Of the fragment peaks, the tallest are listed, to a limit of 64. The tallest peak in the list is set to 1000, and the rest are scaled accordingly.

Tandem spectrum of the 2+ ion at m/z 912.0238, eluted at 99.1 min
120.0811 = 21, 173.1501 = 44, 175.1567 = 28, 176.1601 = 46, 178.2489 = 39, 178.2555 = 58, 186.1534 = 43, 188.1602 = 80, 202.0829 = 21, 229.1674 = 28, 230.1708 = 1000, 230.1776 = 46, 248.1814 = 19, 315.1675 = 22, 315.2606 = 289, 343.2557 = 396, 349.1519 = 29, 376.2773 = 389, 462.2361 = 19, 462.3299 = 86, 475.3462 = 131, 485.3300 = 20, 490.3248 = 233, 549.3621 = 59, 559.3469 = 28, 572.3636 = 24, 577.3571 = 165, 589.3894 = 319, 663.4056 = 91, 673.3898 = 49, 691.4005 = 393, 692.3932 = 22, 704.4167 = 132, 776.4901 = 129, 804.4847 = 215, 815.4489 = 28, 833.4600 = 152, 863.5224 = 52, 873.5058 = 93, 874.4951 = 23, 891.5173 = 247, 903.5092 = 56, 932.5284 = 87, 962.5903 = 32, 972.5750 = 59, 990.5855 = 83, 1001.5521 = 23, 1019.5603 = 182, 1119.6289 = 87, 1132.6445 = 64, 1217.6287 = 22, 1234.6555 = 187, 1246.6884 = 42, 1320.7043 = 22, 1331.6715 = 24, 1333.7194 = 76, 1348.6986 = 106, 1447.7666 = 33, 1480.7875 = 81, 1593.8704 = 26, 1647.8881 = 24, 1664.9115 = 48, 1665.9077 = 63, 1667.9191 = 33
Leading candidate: [TMT6plex]-LFSNLSVEDNVK[TMT6plex]
Assignment confidence: confident, 99%
Not ruled out: none found
Molecular formula: C76[13C]8H137N17[15N]2O25 | Monoisotopic mass: 1822.0242 Da | Error: +4.8 ppm | Intensity explained: 90% | Cleavages seen: 11 of 11 | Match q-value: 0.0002 | Protein's organism: Desulfitobacterium hafniense | Observed mass: 1822.033 Da
Labelled peaks:
m/z 230.1708: cleaved tag
m/z 343.2557: b1
m/z 691.4005: b4
m/z 376.2773: y1
m/z 589.3894: y3
m/z 315.2606: a1
m/z 891.5173: b6
m/z 490.3248: b2
m/z 804.4847: b5
m/z 1234.6555: b9
m/z 1019.5603: y7
m/z 577.3571: b3
m/z 833.4600: y5
m/z 704.4167: y4
m/z 475.3462: y2
m/z 776.4901: a5
m/z 1348.6986: b10
m/z 873.5058: b6-18
m/z 663.4056: a4
m/z 932.5284: y6
m/z 1119.6289: b8
m/z 462.3299: a2
m/z 990.5855: b7
m/z 1480.7875: y11
m/z 1333.7194: y10
m/z 1132.6445: y8
m/z 972.5750: b7-18
m/z 549.3621: a3
m/z 903.5092: p-17(2+)
m/z 863.5224: a6
m/z 673.3898: b4-18
m/z 1246.6884: y9
m/z 1447.7666: b11
m/z 962.5903: a7
m/z 349.1519: int(FSN)
m/z 815.4489: y5-18
m/z 559.3469: b3-18
m/z 572.3636: y3-17
m/z 1331.6715: b10-17
m/z 874.4951: b6-17
m/z 1001.5521: y7-18
m/z 315.1675: int(SNL)
m/z 1320.7043: a10
m/z 1217.6287: b9-17
m/z 120.0811: imm. F
m/z 202.0829: int(SN)
m/z 462.2361: int(FSNL)

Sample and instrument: Source organism: Desulfitobacterium hafniense DCB-2. The digestion used trypsin. Fragmentation by HCD; spectra measured on Orbitrap Fusion Lumos.